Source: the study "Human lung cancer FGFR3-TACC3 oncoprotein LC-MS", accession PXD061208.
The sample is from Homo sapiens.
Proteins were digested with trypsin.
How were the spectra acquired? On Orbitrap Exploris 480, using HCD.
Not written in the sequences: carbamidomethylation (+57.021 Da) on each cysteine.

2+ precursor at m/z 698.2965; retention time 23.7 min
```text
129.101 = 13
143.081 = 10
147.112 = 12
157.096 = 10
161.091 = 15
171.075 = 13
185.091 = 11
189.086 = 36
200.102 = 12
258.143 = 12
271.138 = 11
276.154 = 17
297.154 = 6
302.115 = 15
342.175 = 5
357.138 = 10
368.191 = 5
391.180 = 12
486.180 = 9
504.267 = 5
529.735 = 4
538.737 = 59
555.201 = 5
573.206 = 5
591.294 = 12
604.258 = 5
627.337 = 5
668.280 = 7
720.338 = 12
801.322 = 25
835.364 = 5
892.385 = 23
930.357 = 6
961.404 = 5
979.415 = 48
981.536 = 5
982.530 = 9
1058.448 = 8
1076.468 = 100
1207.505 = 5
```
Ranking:
#1 TSMPSGDESIDEK, 0.99
Modified residues: none
Elemental formula: C55H90N14O26S
Monoisotopic mass: 1394.5871 Da
Error: -6.2 ppm
Backbone bonds with an ion: 11 of 12
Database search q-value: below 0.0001
Protein match: DNA excision repair protein ERCC-6 (ERCC6, Q03468)
Location: 1138-1150
Species: Homo sapiens
Residues whose order the peaks leave open: T1-S2
Ions assigned: 129.101 y1-H2O, 147.112 y1, 157.096 PS-CO internal, 161.091 a2, 171.075 b2-H2O, 185.091 PS internal, 189.086 b2, 258.143 y2-H2O, 276.154 y2, 302.115 b3-H2O, 357.138 PSGD internal, 391.180 y3, 486.180 PSGDE internal, 504.267 y4, 529.735 y10-H2O^2+, 538.737 y10^2+, 591.294 y5, 604.258 y11^2+, 720.338 y6, 835.364 y7, 892.385 y8, 961.404 y9-H2O, 979.415 y9, 1058.448 y10-H2O, 1076.468 y10, 1207.505 y11